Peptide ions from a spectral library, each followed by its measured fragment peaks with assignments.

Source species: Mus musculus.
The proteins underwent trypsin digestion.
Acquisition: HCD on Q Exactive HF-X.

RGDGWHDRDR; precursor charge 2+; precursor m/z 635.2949
(89.335 2)
(110.072 3) immonium H
(129.103 12)
(157.108 5) y1-H2O
(175.119 100) y1
(183.114 3)
(219.117 11)
(247.111 10)
(255.109 4)
(272.139 3) y2-H2O
(290.146 4) y2
(300.296 4)
(329.157 29) b3
(344.904 2)
(348.160 6)
(366.123 3)
(408.216 3)
(428.238 11) y3-H2O
(446.247 5) y3
(453.260 4)
(458.724 3)
(490.741 3)
(548.239 11) b9²⁺
(557.240 5) y9²⁺
(596.278 8)
(596.771 9)
(617.285 63)
(626.291 77) precursor-H2O²⁺
(767.325 4)
(815.423 10)
(824.348 14) b7
(825.339 7)
(839.030 3)
(916.472 5)
(923.425 5) y7-H2O
(941.429 5) y7
(980.437 3) b8
(1077.458 8) b9-H2O
(1078.443 7) b9-NH3
(1095.463 10) b9
Probability correct: 0.99

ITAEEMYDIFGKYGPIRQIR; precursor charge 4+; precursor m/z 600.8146
(169.133 11)
(173.092 58) internal TA
(175.119 22) y1
(183.149 9) internal PI-CO
(187.144 65) a2
(197.129 32) b2-H2O
(201.087 43) internal AE
(211.144 15) internal PI
(215.139 34) b2
(223.107 14)
(259.093 20) internal EE
(268.165 11) b3-H2O
(302.135 12) internal TAE
(322.034 10)
(330.129 33) internal AEE
(343.198 7)
(390.133 6) internal EEM
(410.136 7) internal MYD
(431.177 9) internal TAEE
(437.270 8)
(461.170 7) internal AEEM
(470.287 17)
(515.326 16)
(575.983 9) y14³⁺
(576.325 11)
(592.802 8)
(594.354 48) y10²⁺
(650.696 33)
(667.888 69) y11²⁺
(724.432 61) y12²⁺
(781.944 80) y13²⁺
(811.940 8)
(820.943 11)
(863.475 100) y14²⁺
(928.996 55) y15²⁺
(993.516 51) y16²⁺
(1049.036 8) y17-H2O²⁺
(1058.043 23) y17²⁺
(1317.746 2) y11-NH3
(1786.917 2)
Probability correct: 0.99

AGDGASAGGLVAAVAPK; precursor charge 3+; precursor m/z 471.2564
(117.055 39)
(129.102 100) y1-H2O
(135.065 35)
(136.076 50)
(147.113 21) y1
(163.060 33)
(215.229 8)
(237.124 6)
(242.149 10) internal VAA
(242.187 10)
(244.166 41) y2
(275.208 27)
(315.202 13) y3
(320.172 12)
(357.214 5)
(388.291 16)
(414.272 7) y4
(421.221 4)
(441.171 4) b6-H2O
(449.216 15)
(459.184 3) b6
(485.312 14) y5
(524.279 12)
(550.262 7)
(551.357 15)
(556.346 29) y6
(578.258 39)
(626.253 9) b9-H2O
(644.266 7) b9
(652.403 8)
(655.414 14) y7
(663.352 5)
(691.342 19)
(739.444 5)
(757.346 3) b10
(762.415 5)
(790.409 28)
(807.430 8)
(825.503 3)
(838.507 3)
(882.535 3) y10
(967.543 5)
Probability correct: 0.99